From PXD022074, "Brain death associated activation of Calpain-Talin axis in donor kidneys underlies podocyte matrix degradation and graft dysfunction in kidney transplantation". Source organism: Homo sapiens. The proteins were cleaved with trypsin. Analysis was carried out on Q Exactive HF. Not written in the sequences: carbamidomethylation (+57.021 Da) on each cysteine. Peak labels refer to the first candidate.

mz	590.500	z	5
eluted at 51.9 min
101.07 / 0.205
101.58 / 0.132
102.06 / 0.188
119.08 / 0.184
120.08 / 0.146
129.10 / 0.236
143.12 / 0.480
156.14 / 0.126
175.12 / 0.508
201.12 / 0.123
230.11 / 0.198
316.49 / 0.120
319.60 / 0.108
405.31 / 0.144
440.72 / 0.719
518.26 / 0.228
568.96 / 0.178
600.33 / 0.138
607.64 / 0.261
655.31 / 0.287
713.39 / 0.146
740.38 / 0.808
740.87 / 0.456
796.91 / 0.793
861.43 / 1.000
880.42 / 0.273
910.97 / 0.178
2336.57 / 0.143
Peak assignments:
y1 +R 175.12
y4 +DLD 518.26
y5 +H 655.31
y7 +PQ 880.42
y7++ 440.72
y12++ 740.38
y13++ +L 796.91
y14++ +E 861.43
y15++ +V 910.97
y15+++ 607.64
b2 +TQ 230.11
b5 +KEI 600.33
internal LS 201.12
immonium Q 101.07
immonium E 102.06
Leading candidate: TQKEIEQEAAVELSQLRDPQHDLDR, 90%
Monoisotopic mass: 2947.4635 Da | Share of listed intensity explained: 69% | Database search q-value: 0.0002 | Taxon: Homo sapiens | Precursor neutral mass: 2947.464 Da | Order taken from the database: T1-Q2, K3-I5, E6-A10, S14-D18, P19-Q20, D22-D24